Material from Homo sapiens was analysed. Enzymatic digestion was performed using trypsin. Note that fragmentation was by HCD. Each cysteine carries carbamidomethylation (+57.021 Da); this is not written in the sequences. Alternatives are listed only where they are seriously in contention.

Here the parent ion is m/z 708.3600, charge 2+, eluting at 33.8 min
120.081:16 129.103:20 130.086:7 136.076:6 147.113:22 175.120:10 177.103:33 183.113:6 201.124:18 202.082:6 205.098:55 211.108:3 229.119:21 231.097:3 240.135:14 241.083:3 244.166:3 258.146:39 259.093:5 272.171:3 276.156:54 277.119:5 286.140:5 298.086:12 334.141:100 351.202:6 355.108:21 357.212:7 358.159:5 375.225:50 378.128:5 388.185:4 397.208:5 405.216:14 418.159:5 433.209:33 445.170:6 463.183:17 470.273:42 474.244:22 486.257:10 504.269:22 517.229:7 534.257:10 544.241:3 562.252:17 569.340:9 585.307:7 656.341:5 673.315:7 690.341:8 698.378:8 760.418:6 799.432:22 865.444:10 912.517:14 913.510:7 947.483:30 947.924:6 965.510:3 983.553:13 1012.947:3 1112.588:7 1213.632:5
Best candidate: NSTEALTEVPPTR with an M+1 precursor
Est. probability: 0.85
Close rivals: -
PTMs: none
Elemental formula: C59H99N17O23
Matched intensity: 14%
Bonds covered: 9 of 12
Protein: E3 ubiquitin-protein ligase RLIM (RLIM, Q9NVW2)
Residues the ladder does not order: N1-S2, P10-T12
Annotated peaks:
120.081 16 ?
129.103 20 ?
130.086 7 ?
136.076 6 ?
147.113 22 ?
175.120 10 y1
177.103 33 ?
183.113 6 ?
201.124 18 ?
202.082 6 b2
205.098 55 ?
211.108 3 ?
229.119 21 ?
231.097 3 ?
240.135 14 ?
241.083 3 ?
244.166 3 ?
258.146 39 ?
259.093 5 ?
272.171 3 ?
276.156 54 ?
277.119 5 ?
286.140 5 ?
298.086 12 ?
334.141 100 ?
351.202 6 ?
355.108 21 ?
357.212 7 ?
358.159 5 ?
375.225 50 ?
378.128 5 ?
388.185 4 ?
397.208 5 ?
405.216 14 ?
418.159 5 ?
433.209 33 ?
445.170 6 ?
463.183 17 ?
470.273 42 y4
474.244 22 ?
486.257 10 ?
504.269 22 ?
517.229 7 ?
534.257 10 ?
544.241 3 ?
562.252 17 ?
569.340 9 y5
585.307 7 ?
656.341 5 ?
673.315 7 ?
690.341 8 ?
698.378 8 y6
760.418 6 ?
799.432 22 y7
865.444 10 ?
912.517 14 y8
913.510 7 ?
947.483 30 ?
947.924 6 ?
965.510 3 ?
983.553 13 y9
1012.947 3 ?
1112.588 7 y10
1213.632 5 y11